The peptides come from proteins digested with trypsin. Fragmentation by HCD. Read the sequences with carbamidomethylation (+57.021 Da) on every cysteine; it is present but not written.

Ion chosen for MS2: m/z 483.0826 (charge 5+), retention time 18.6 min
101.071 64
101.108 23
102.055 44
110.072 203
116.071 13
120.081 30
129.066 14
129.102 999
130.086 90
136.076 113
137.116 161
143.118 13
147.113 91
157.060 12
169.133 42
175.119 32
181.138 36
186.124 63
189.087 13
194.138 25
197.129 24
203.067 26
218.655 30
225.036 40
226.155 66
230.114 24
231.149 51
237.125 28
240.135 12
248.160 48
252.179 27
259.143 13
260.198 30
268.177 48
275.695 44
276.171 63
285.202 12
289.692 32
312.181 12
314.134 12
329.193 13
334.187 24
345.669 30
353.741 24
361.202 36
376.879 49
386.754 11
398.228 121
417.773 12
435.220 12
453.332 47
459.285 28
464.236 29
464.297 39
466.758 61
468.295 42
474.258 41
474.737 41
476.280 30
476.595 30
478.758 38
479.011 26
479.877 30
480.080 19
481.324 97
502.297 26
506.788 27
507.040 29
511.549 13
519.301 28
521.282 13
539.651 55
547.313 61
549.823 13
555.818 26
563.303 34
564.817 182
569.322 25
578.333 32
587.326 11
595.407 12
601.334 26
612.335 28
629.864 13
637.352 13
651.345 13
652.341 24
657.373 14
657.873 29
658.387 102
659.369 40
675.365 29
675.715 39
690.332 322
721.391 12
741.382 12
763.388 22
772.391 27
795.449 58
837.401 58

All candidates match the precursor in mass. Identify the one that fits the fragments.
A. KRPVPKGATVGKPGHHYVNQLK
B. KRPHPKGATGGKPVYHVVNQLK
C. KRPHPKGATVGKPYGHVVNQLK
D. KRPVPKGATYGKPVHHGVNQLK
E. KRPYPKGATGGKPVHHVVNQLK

The peptide is KRPVPKGATYGKPVHHGVNQLK (D). Tally of matched b and y ions: 9 for A, 5 for B, 4 for C, 19 for D and 4 for E.

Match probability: 0.99
Explained peaks: 147.11 -> y1; 260.20 -> y2; 502.30 -> y4; 658.39 -> y6; 795.45 -> y7; 398.23 -> y7^2; 466.76 -> y8^2; 564.82 -> y10^2; 376.88 -> y10^3; 657.37 -> y12^2; 285.20 -> b2; 481.32 -> b4; 289.69 -> b5^2; 353.74 -> b6^2; 417.77 -> b8^2; 468.30 -> b9^2; 549.82 -> b10^2; 578.33 -> b11^2; 539.65 -> b15^3; 129.10 -> y1-H2O; 130.09 -> y1-NH3; 268.18 -> b2-NH3; 464.30 -> b4-NH3; 459.29 -> b9-H2O^2; 569.32 -> b11-H2O^2; 101.11 -> a1; 453.33 -> a4; 230.11 -> internal GAT; 334.19 -> internal PVH; 101.07 -> imm(Q); 110.07 -> imm(H); 136.08 -> imm(Y)